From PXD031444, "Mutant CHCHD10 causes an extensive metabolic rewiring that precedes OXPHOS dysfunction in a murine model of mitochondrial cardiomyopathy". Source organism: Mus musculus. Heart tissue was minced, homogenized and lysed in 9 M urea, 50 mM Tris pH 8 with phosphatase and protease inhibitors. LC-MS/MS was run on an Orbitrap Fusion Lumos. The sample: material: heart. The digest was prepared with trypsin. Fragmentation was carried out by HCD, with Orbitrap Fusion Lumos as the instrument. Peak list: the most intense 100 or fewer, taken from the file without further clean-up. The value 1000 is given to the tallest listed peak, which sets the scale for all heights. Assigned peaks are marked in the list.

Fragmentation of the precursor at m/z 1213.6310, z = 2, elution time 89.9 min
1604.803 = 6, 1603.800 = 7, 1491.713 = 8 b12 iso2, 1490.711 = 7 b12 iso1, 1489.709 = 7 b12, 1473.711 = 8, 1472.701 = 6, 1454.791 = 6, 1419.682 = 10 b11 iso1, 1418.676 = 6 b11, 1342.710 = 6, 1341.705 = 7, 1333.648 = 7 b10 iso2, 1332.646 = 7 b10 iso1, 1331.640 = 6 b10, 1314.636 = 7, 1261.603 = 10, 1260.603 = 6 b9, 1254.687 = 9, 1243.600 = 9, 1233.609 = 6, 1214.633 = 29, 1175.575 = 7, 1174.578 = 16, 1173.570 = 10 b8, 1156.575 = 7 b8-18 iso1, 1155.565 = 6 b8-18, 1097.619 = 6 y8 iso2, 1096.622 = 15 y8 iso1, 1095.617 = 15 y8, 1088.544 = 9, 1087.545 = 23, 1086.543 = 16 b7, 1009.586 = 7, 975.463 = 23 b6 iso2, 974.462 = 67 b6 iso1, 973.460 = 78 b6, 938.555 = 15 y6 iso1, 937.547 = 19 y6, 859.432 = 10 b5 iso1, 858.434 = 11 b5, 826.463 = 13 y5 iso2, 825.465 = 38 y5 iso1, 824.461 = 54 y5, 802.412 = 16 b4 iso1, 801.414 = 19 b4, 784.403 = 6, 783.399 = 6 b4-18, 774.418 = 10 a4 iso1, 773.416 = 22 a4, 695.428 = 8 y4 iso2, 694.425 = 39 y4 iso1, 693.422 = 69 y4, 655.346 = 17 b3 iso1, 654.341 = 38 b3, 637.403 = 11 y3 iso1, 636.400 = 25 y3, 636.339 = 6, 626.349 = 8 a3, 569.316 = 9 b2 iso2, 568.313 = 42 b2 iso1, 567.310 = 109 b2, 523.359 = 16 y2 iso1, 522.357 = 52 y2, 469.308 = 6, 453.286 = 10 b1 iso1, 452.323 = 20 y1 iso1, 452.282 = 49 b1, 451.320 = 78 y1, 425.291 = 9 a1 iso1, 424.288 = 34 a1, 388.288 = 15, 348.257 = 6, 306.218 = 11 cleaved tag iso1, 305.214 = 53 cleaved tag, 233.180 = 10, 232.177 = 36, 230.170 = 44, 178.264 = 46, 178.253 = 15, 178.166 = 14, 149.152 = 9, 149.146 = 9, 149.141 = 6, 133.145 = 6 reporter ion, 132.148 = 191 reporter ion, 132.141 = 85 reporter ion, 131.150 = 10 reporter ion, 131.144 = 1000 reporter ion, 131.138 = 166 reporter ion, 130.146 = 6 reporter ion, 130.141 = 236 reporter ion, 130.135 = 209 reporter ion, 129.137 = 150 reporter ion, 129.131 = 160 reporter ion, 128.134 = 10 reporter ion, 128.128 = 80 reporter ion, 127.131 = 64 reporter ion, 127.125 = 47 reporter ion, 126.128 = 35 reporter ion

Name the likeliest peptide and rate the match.
[+304.2071]-FDSFGDLSSASAIMGNAK[+304.2071] 99%

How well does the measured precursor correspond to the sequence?
theoretical_mz=1213.6295; error=+1.2 ppm.

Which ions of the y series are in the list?
y1, y2, y3, y4, y5, y6 and y8.

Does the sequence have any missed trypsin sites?
Missed cleavages: none.

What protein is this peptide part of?
Hemoglobin subunit beta-1 (Hbb-b1, P02088), residues 43 to 60 (shared; other genes: 3).